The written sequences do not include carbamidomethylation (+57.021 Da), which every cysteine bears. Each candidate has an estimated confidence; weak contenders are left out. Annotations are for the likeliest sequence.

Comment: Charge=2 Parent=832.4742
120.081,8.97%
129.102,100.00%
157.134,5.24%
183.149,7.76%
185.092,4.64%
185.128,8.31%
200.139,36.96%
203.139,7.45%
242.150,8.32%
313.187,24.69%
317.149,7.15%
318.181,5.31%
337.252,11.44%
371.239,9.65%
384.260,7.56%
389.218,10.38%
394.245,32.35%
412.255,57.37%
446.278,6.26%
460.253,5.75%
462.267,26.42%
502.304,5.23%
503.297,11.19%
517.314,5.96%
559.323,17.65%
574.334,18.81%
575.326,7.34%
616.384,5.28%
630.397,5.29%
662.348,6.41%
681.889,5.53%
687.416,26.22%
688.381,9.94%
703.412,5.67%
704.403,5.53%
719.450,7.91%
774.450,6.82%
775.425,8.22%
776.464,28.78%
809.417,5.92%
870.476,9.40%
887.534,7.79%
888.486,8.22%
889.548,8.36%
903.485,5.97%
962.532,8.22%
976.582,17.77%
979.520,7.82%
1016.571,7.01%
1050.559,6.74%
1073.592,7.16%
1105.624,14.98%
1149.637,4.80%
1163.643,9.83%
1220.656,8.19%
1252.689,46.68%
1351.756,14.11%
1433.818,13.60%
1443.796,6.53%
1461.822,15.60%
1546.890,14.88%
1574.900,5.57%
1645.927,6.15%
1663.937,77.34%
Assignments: y2 +LA 203.139, y7 719.450, y8 +G 776.464, y9 +I 889.548, y10 +S 976.582, y11 +E 1105.624, y12 +F 1252.689, y13 +V 1351.756, b2 +(+42.01)-AA 185.092, b3 +K 313.187, b4 +V 412.255, b5 +F 559.323, b8 +ESI 888.486, b10 +GK 1073.592, b11 +F 1220.656, b14 +GLA 1461.822, b15 +L 1574.900, y2-H2O 185.128, b4-H2O 394.245, b8-H2O 870.476, b14-H2O 1443.796, a4 384.260, a14 1433.818, a15 1546.890, prec 1663.937, internal GLA 242.150, internal FGL 318.181, internal FGLA 389.218, internal AKVF 446.278, immonium F 120.081
Best match: (+42.01)-AAKVFESIGKFGLALA
Reliability: high
Modified residues: acetylation on the N-terminus; Theoretical neutral mass: 1662.9345 Da; Mass error: -0.4 ppm; Share of listed intensity explained: 55%; Backbone bonds with an ion: 12 of 15; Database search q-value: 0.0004; Residues the ladder does not order: A1-A2, G12-A14

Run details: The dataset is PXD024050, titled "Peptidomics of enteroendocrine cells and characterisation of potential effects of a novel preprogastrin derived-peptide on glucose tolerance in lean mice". Organism: Mus musculus. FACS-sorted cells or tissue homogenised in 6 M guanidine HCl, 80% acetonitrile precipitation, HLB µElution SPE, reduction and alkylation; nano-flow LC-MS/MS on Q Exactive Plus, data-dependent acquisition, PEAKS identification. The samples were not digested with a protease.